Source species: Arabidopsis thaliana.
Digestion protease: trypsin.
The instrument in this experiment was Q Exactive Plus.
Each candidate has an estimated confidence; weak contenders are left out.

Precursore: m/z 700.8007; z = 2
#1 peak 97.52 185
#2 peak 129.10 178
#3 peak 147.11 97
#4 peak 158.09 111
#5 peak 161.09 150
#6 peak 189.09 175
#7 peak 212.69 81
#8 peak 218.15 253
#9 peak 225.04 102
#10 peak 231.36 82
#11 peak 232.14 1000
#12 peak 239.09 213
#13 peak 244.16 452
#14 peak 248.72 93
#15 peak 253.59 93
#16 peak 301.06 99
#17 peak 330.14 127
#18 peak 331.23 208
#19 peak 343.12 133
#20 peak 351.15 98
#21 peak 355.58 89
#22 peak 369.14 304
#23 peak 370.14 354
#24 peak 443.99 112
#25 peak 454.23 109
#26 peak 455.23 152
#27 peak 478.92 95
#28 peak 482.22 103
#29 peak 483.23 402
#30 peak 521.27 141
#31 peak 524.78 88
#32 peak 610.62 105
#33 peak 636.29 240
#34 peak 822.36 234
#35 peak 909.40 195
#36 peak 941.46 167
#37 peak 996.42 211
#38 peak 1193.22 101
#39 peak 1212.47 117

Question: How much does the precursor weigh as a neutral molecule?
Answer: Subtract 1.00728 from the m/z and multiply the result by 2: 1399.587 Da.

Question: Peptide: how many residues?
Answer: Residue count: 13.

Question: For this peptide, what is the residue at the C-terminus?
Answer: Arginine, written R.

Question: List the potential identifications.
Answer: TSSESSWDGSTTR (high, 99%)

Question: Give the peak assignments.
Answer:
521.27 → y5
636.29 → y6
822.36 → y7
909.40 → y8
996.42 → y9
189.09 → b2
158.09 → y1-NH3
161.09 → a2